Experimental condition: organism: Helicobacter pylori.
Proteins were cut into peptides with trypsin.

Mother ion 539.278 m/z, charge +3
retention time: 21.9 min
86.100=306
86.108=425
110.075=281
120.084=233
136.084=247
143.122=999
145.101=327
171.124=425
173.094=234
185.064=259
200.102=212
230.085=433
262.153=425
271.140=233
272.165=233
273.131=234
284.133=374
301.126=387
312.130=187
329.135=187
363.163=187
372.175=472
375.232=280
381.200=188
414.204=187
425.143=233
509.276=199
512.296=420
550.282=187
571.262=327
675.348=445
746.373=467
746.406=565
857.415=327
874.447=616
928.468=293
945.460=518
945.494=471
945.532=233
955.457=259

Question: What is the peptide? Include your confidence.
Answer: GITADNVAQAYHISR (almost certain, 99%)

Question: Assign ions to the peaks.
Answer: a2+ = 143.122, y2+ = 262.153, AQA internal = 271.140, b3+ = 272.165, QAY internal = 363.163, y3+ = 375.232, y4+ = 512.296, y5+ = 675.348, y6+ = 746.406, y7-NH3+ = 857.415, y7+ = 874.447, y8-NH3+ = 928.468, y8+ = 945.494